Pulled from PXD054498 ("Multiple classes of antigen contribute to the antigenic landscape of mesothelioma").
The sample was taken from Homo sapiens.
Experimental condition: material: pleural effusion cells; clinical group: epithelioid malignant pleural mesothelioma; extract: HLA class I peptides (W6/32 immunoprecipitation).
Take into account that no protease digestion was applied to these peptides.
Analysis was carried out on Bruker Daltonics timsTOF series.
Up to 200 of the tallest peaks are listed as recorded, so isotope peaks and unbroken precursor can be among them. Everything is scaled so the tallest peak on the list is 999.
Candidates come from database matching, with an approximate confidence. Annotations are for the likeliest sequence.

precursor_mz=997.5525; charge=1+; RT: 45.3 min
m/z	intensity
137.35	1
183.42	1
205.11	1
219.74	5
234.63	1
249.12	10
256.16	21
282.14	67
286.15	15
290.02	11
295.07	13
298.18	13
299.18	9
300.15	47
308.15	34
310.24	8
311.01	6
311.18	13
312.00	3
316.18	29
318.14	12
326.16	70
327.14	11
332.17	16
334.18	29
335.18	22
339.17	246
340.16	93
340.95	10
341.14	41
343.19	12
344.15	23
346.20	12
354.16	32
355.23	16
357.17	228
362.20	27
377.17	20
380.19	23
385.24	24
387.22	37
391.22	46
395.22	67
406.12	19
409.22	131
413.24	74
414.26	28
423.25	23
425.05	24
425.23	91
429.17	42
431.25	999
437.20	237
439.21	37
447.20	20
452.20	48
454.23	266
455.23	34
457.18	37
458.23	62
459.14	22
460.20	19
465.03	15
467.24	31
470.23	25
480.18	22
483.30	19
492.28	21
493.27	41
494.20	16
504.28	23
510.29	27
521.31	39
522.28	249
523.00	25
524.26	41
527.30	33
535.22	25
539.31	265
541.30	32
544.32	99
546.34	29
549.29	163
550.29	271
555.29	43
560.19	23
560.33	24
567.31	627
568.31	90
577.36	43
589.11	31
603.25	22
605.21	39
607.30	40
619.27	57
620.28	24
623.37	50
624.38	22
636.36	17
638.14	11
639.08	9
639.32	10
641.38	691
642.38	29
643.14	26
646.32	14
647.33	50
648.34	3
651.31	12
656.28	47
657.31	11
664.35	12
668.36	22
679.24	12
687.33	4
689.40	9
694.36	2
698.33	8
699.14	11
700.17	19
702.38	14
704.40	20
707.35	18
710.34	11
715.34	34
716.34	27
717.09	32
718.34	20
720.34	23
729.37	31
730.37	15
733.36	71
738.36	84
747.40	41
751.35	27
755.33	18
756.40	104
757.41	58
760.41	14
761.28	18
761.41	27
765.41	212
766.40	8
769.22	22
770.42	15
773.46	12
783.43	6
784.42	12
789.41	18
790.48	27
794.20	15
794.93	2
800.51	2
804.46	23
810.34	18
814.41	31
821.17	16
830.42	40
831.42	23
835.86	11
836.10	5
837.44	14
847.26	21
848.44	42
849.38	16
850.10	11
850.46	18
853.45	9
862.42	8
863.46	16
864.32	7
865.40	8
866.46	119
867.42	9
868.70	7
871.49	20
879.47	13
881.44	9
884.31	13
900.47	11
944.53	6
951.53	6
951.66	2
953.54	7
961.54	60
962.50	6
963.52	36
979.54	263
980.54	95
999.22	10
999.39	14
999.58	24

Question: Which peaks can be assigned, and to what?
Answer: 282.14 = PTT-18 internal | 300.15 = PTT internal | 316.18 = y3-18 | 357.17 = b3 | 413.24 = y4-18 | 431.25 = y4 | 437.20 = b4-17 | 454.23 = b4 | 455.23 = b4 isotope | 510.29 = PLPTT internal | 539.31 = a5 | 544.32 = y5 | 549.29 = b5-18 | 550.29 = b5-17 | 567.31 = b5 | 568.31 = b5 isotope | 623.37 = y6-18 | 624.38 = y6-18 isotope | 636.36 = a6 | 641.38 = y6 | 642.38 = y6 isotope | 647.33 = b6-17 | 648.34 = b6-17 isotope | 664.35 = b6 | 747.40 = b7-18 | 756.40 = y7 | 757.41 = y7 isotope | 765.41 = b7 | 766.40 = b7 isotope | 848.44 = b8-18 | 866.46 = b8 | 979.54 = precursor-18 | 980.54 = precursor-18 isotope

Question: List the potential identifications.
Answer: QLDPLPTTL
Confidence in the match: very high
Competing matches: none

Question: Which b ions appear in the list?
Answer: b3, b4, b5, b6, b7 and b8.